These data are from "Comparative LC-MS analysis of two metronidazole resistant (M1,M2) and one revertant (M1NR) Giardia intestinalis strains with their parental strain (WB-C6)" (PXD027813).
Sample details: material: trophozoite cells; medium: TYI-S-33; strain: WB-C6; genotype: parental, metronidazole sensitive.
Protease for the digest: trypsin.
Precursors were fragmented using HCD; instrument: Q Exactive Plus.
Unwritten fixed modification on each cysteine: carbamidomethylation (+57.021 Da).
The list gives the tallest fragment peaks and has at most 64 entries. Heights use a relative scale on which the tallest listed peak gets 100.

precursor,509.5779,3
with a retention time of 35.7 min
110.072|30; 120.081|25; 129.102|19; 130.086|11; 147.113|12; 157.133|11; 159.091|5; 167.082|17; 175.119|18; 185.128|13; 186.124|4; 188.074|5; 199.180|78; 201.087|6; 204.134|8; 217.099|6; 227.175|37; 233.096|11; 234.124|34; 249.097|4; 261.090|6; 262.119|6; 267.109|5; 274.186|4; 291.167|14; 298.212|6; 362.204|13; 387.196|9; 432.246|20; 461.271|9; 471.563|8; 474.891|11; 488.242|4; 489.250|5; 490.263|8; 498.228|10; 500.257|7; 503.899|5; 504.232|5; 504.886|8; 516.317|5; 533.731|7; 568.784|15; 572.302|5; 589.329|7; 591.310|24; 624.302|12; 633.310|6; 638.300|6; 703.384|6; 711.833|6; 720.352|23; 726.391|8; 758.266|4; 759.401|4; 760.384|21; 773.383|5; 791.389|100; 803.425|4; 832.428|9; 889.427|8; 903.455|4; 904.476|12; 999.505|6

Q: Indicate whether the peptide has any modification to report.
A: No, there is none to report.

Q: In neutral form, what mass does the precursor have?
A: It comes to 1525.712 Da, via (m/z − 1.00728) × 3.

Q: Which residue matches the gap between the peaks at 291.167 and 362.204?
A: Observed difference: 71.037. Matching residue: alanine (A). Residue mass: 71.037.

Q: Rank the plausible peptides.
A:
* NFEHCLHQVASGK, probability 0.99

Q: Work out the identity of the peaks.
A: H immonium at 110.072, F immonium at 120.081, y1-H2O+ at 129.102, y1-NH3+ at 130.086, y1+ at 147.113, y2-H2O+ at 186.124, y2+ at 204.134, a2+ at 234.124, b2+ at 262.119, y3+ at 291.167, y4+ at 362.204, y5+ at 461.271, y12+++ at 471.563, y9++ at 500.257, parent-NH3+++ at 503.899, parent-NH3+++ isotope at 504.232, b8++ at 533.731, y10++ at 568.784, y6-NH3+ at 572.302, y6+ at 589.329, y11-H2O++ at 624.302, y11++ at 633.310, y7+ at 726.391, y9+ at 999.505